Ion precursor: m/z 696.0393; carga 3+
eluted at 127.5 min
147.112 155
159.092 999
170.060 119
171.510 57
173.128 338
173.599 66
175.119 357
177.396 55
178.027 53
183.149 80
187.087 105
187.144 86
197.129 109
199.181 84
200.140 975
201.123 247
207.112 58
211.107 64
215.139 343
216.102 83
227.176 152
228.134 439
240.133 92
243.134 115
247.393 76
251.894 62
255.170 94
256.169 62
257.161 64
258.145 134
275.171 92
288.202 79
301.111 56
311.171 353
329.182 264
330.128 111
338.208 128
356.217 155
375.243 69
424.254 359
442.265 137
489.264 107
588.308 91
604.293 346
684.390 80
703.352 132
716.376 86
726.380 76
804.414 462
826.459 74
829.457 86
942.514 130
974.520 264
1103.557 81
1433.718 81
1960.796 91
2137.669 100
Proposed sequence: (+57.02)-GLTLIELWEGLTVDDVQK [moderate, 75%]
Assignments: y1 147.112, Imm-W 159.092, internal TV-CO 173.128, internal LT-CO 187.144, internal LT-H2O 197.129, internal LI-CO 199.181, a2 200.140, internal TV 201.123, internal LT 215.139, internal LI 227.176, b2 228.134, internal IE 243.134, y2-H2O 257.161, y2-NH3 258.145, y2 275.171, b3-H2O 311.171, b3 329.182, internal VDD 330.128, internal LIE-H2O 338.208, internal LIE 356.217, b4-H2O 424.254, b4 442.265, y4 489.264, y5 604.293, b6 684.390, y6 703.352, y7 804.414, y9 974.520, y10 1103.557

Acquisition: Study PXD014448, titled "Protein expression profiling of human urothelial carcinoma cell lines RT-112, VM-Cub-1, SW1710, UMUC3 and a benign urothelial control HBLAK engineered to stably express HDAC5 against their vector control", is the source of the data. Species: Homo sapiens. Experimental condition: strain: HBLAK; material: cultured cells; genotype: empty vector control; health: benign urothelial; medium: CnT-Prime epithelial culture medium. Digested with trypsin. The mass spectrometer used was Q Exactive, with HCD as the fragmentation method.